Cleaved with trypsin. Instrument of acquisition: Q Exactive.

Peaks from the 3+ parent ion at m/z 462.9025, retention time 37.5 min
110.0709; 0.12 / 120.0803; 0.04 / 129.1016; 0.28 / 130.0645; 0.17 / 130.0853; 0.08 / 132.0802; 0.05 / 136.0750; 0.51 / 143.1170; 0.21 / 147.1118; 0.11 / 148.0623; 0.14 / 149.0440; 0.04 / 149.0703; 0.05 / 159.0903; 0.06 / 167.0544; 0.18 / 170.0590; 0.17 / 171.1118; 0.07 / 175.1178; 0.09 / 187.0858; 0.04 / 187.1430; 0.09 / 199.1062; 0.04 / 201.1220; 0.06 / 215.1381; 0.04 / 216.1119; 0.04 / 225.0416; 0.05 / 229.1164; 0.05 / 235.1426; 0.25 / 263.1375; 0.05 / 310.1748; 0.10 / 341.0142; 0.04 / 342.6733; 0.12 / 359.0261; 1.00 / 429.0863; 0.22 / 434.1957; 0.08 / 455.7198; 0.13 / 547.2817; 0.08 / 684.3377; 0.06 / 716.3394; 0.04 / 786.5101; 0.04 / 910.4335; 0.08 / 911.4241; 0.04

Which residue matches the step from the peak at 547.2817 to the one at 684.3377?
The observed gap, 137.0560, agrees with the residue mass of histidine (H), 137.0589.

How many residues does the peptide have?
12 residues long.

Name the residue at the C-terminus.
Arginine, R.

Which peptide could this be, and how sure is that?
YVITPEHLSGDR - 99%

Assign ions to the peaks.
136.0750 = Y immonium, 235.1426 = a2, 455.7198 = y8++, 342.6733 = y6++, 110.0709 = H immonium, 175.1178 = y1, 434.1957 = y4, 910.4335 = y8, 547.2817 = y5, 684.3377 = y6, 263.1375 = b2

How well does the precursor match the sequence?
A theoretical m/z of 462.9053 puts the error at -5.9 ppm.

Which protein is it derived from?
Uncharacterized protein (NITMOv2_0186, A0A0K2G6M7), residues 100 to 111.